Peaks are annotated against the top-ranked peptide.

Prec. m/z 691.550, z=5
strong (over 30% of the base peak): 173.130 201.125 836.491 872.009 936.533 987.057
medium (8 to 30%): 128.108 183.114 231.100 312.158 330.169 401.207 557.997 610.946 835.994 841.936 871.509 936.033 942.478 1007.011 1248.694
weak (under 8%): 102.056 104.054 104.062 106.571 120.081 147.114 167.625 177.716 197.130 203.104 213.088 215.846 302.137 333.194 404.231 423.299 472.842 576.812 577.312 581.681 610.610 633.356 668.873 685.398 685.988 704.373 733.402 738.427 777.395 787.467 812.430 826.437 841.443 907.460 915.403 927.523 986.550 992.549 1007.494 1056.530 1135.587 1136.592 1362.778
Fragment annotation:
- immonium E, 102.06
- immonium M, 104.05
- immonium F, 120.08
- b2-H2O, 197.13
- y10²⁺, 576.81
- y11²⁺, 633.36
- y12²⁺, 668.87
- y13²⁺, 733.40
- b14-NH3²⁺, 777.40
- b7, 826.44
- y15²⁺, 841.44
- y17²⁺, 942.48
- y18²⁺, 1007.01
- y19²⁺, 1056.53
- y10-NH3, 1135.59
- y10-NH3 iso1, 1136.59
- y11-NH3, 1248.69
Proposed sequence: TIVHDLFANTETVEAMTDEALDALKHGEVQR
How sure: 0.90
Monoisotopic mass: 3452.6882 Da
Backbone bonds with an ion: 9 of 30
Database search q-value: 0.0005
Observed mass: 3452.714 Da

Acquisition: The proteins underwent trypsin digestion. Fragmentation by HCD; spectra measured on Orbitrap Exploris 480.